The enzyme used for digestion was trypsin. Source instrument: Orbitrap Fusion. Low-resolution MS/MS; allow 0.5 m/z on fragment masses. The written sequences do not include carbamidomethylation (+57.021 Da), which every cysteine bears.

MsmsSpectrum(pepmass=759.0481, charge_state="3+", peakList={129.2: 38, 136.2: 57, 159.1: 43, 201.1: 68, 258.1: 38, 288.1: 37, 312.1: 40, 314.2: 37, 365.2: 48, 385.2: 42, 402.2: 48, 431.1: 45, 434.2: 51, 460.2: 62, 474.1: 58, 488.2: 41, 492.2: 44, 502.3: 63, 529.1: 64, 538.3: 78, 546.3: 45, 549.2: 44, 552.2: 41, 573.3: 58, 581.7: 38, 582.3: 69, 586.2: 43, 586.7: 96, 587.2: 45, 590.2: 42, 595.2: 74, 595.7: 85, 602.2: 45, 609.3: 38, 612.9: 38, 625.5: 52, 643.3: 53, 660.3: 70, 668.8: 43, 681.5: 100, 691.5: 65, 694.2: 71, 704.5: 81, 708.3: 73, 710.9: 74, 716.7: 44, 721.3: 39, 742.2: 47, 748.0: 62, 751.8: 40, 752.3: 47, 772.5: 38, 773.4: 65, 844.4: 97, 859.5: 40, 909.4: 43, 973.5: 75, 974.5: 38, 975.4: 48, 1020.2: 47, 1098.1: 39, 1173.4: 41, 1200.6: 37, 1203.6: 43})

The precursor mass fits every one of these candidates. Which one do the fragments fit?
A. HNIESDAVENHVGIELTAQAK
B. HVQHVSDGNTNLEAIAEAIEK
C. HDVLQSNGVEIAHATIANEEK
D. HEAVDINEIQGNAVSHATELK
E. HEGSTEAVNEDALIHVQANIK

The answer is B. Ion types: b and y; matched: 2 for A, 17 for B, 2 for C, 1 for D and 1 for E.

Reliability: firm, 99%
Ions assigned: b3+ at 365.2, b7++ at 402.2, y4+ at 460.2, b4+ at 502.3, b10++ at 538.3, b11++ at 595.7, y6+ at 660.3, y13++ at 708.3, b14++ at 751.8, y7+ at 773.4, y8+ at 844.4, y9+ at 973.5, y9+ iso1 at 974.5, y19++ at 1020.2, y11+ at 1200.6